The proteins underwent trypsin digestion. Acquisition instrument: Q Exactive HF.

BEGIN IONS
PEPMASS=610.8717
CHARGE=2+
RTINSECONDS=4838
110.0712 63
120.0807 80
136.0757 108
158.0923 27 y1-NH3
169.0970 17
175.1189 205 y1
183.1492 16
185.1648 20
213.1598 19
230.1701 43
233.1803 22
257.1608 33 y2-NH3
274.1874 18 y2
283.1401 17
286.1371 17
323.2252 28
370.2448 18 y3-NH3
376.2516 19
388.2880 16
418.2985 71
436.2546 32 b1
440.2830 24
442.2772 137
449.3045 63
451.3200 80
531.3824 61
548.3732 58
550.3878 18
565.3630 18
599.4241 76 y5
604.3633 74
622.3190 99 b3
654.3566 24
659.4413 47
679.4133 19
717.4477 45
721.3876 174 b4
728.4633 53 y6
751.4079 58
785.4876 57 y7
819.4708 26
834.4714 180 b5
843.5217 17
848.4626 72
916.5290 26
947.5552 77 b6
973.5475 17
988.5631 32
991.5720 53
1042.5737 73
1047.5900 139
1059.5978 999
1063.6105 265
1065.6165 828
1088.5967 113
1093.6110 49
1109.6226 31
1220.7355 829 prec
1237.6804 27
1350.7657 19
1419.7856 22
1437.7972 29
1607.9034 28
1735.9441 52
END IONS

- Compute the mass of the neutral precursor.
  (m/z − 1.00728) × 2 = 1219.729 Da.

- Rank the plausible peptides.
  (+304.21)-MGEVLLVR
Reliability: 99%

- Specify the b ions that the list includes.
  b1, b3, b4, b5 and b6.

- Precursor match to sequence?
  The error is +0.4 ppm, given a calculated m/z of 610.8714.

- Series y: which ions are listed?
  y1, y2, y5, y6 and y7.

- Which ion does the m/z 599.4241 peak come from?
  It is y5 at m/z 599.4241: the last 5 residues (VLLVR), charge 1+.